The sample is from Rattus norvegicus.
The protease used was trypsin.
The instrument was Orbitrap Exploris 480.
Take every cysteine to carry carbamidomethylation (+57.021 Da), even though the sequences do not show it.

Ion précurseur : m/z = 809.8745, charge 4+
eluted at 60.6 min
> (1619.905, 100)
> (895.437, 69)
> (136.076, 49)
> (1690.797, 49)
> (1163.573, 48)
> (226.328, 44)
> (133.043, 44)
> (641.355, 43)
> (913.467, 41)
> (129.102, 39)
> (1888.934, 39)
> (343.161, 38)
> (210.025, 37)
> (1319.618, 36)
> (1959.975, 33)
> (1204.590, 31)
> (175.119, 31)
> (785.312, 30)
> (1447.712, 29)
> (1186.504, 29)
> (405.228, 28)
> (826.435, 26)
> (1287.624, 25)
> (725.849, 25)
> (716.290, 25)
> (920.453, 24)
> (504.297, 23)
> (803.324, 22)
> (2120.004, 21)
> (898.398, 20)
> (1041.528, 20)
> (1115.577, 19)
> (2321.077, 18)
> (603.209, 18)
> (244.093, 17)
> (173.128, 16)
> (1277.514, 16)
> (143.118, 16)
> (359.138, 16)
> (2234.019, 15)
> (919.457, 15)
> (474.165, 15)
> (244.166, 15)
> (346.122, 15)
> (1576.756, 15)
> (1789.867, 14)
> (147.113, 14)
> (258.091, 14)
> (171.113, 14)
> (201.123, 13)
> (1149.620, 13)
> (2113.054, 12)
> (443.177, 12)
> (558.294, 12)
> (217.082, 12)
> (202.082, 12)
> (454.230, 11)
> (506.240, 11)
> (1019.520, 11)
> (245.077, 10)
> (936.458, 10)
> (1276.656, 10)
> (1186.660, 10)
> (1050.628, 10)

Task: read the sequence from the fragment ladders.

Given a precursor m/z of 809.8745 and a charge of 4+, the neutral mass equals 3235.469 Da.

Reading the y ions from the C-terminus, with water plus a proton (19.018) as the start:
y1 175.119: +156.101 = R
y3 405.228: +230.109 = possibly E + T, or M + V
y4 504.297: +99.069 = V
y5 641.355: +137.058 = H
y7 826.435: +185.080 = possibly A + N, or G + Q
y8 913.467: +87.032 = S
y9 1041.528: +128.061 = Q
y10 1204.590: +163.062 = Y
y11 1319.618: +115.028 = D
y12 1447.712: +128.094 = K
y13 1576.756: +129.044 = E
y14 1690.797: +114.041 = N
y15 1789.867: +99.070 = V
y16 1888.934: +99.067 = V
y17 1959.975: +71.041 = A
y18 2120.004: +160.029 = C(+57.02)
y20 2321.077: +201.073 = possibly N + S
From the end of the y ladder to the whole peptide (MH+): 915.40 = a stretch of undetermined residues

b ladder, read from the N-terminal end, beginning with a proton (1.007):
b2 258.091: +257.084 = possibly C(+57.02) + P, or E + Q
b3 359.138: +101.047 = T
b4 474.165: +115.027 = D
b5 603.209: +129.044 = E
b6 716.290: +113.081 = L/I
b7 803.324: +87.034 = S
b? 1277.514: +474.190 = a stretch of undetermined residues

Joining the ladders at b 803.324 and y 2321.077: 113.08 = L/I

So far the sequence reads <257.084>TDELSL<201.073>CAVVNEKDYQS<185.080>HV<230.109>R, with masses in place of the unread parts. Mass does not tell L from I, so L stands for either.

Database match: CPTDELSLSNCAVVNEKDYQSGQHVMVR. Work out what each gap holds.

Gap 257.084 -> C(cam)P (257.083)
Gap 201.073 -> SN (201.075)
Gap 185.080 -> GQ (185.080)
Gap 230.109 -> MV (230.109)
Peptide mass: 3235.470 Da (calculated).

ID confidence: 99%
Fragment annotation: 133.043 is a1, 136.076 is Y immonium, 143.118 is AV-CO internal, 171.113 is AV internal, 173.128 is LS-CO internal, 175.119 is y1, 201.123 is LS internal, 202.082 is SN internal, 217.082 is TD internal, 244.093 is NE internal, 245.077 is DE internal, 258.091 is b2, 343.161 is VNE internal, 346.122 is TDE internal, 359.138 is b3, 405.228 is y3, 443.177 is PTDE internal, 474.165 is b4, 504.297 is y4, 603.209 is b5, 641.355 is y5, 716.290 is b6, 785.312 is b7-H2O, 803.324 is b7, 826.435 is y7, 895.437 is y15++, 898.398 is b8-H2O, 913.467 is y8, 936.458 is y16-NH3++, 1041.528 is y9, 1204.590 is y10, 1277.514 is b11, 1319.618 is y11, 1447.712 is y12, 1576.756 is y13, 1690.797 is y14, 1789.867 is y15, 1888.934 is y16, 1959.975 is y17, 2120.004 is y18, 2321.077 is y20